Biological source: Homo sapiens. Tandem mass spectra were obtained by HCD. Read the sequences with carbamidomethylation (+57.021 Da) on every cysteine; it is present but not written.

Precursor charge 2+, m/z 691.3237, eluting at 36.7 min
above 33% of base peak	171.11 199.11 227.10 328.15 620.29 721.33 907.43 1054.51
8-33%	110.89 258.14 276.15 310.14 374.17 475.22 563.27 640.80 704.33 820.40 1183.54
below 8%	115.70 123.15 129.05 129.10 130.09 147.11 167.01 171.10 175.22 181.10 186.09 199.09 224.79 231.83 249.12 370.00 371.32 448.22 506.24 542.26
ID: TPEFSVTGGTEEK
Est. probability: 99%
Other possibilities: none
Chemical formula: C59H92N14O24
Calculated mass: 1380.6409 Da
Bonds covered: 11 of 12
Organism: Homo sapiens
Neutral mass: 1380.633 Da
Annotation:
129.10 y1-H2O+
130.09 y1-NH3+
147.11 y1+
171.11 a2+
181.10 b2-H2O+
199.11 b2+
227.10 internal-PE
258.14 y2-H2O+
276.15 y2+
310.14 b3-H2O+
328.15 b3+
374.17 internal-PEF
475.22 b4+
506.24 y4+
563.27 y5+
620.29 y6+
640.80 y12++
721.33 y7+
820.40 y8+
907.43 y9+
1054.51 y10+
1183.54 y11+